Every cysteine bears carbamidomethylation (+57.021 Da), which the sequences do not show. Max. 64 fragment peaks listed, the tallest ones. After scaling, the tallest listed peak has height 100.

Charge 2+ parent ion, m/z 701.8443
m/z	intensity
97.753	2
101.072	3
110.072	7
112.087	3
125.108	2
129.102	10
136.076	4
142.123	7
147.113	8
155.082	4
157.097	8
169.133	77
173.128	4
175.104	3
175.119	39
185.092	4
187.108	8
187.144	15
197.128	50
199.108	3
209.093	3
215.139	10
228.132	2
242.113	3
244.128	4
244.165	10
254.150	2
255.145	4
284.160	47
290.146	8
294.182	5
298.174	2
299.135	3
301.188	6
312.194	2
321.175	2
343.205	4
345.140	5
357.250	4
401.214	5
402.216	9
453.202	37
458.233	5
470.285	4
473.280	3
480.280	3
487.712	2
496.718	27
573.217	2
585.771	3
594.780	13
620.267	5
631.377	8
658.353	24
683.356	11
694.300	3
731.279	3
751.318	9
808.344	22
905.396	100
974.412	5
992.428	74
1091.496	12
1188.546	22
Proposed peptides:
#1 LTPVSPGGSSTEDR, 99%
Modified residues: none | Molecular formula: C57H95N17O24 | Calculated mass: 1401.6736 Da | Precursor error: +0.3 ppm | Bonds covered: 9 of 13 | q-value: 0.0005 | Source protein: Sequestosome-1 (SQSTM1, A0A8C0QJ48) | Location: 290-303 | Organism: Canis lupus | Observed mass: 1401.674 Da | Residues the ladder does not order: L1-T2, S9-E12
Annotated peaks: y1 = 175.119; y2 = 290.146; y6 = 694.300; y7 = 751.318; y8 = 808.344; y9 = 905.396; y9²⁺ = 453.202; y10 = 992.428; y10²⁺ = 496.718; y11 = 1091.496; y12 = 1188.546; y12²⁺ = 594.780; b2 = 215.139; b3 = 312.194; y10-H2O = 974.412; y10-H2O²⁺ = 487.712; y12-H2O²⁺ = 585.771; b2-H2O = 197.128; b3-H2O = 294.182; b5-H2O = 480.280; a2 = 187.144; int PG = 155.082; int SP-CO = 157.097; int SP = 185.092; int VS = 187.108; int TP = 199.108; int SPG = 242.113; int PVS = 284.160; int TPV = 298.174; int SPGG = 299.135; R-NH3 immonium = 112.087

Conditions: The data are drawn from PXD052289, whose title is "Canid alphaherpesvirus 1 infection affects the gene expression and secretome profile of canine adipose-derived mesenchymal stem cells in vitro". Origin (species): Canis lupus familiaris. Experimental condition: material: secretome (conditioned medium) of adipose-derived mesenchymal stem cells; medium: DMEM low glucose. The digestion used trypsin. The instrument in this experiment was Q Exactive Plus.